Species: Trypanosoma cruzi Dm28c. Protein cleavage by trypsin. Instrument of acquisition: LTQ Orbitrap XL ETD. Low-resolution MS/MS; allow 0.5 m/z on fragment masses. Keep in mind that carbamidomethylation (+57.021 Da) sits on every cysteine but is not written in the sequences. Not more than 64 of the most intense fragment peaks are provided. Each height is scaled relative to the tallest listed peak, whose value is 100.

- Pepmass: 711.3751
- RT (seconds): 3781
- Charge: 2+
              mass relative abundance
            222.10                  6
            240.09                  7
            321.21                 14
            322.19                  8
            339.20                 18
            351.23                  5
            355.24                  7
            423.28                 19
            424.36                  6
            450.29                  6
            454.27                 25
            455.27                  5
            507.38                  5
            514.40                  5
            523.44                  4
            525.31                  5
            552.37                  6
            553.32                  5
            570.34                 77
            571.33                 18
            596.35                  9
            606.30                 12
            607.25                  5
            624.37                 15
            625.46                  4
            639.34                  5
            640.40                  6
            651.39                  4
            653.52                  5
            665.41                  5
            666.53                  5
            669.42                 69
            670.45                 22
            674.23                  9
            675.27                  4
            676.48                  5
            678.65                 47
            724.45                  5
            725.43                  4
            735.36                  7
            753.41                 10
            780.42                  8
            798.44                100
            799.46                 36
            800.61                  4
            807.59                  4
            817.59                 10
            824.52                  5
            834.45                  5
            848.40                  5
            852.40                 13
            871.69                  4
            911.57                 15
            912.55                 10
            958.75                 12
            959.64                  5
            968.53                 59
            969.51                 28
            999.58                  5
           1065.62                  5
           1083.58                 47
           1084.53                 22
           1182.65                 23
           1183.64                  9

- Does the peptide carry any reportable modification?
  Yes, the peptide has cyclisation to pyroglutamate on the N-terminus.

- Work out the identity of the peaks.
  y3 at 423.28, y4 at 570.34, y5 at 669.42, y6 at 798.44, y7 at 911.57, y8 at 968.53, y9 at 1083.58, y10 at 1182.65, b2 at 240.09, b3 at 339.20, b4 at 454.27, b6 at 624.37, b7 at 753.41, b8 at 852.40, b9 at 999.58, y4-H2O at 552.37, y5-H2O at 651.39, y6-H2O at 780.42, y9-H2O at 1065.62, b2-H2O at 222.10, b3-H2O at 321.21, b6-H2O at 606.30, b7-H2O at 735.36, b8-H2O at 834.45, a6 at 596.35, a8 at 824.52, y2 or b3-NH3 at 322.19, y3+i at 424.36, b4+i at 455.27, y4+i at 571.33, b6+i at 625.46, y5+i at 670.45, y6+i at 799.46, y7+i at 912.55, y8+i at 969.51, y9+i at 1084.53, y10+i at 1183.64

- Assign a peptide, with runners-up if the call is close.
  - (pyro)-QKVDGLEVFTFR (almost certain, 99%)

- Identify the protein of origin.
  COP-coated vesicle membrane protein (TCDM_06571, V5BBT5), residues 153 to 164.

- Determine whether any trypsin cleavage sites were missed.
  Uncut after K2; total 1.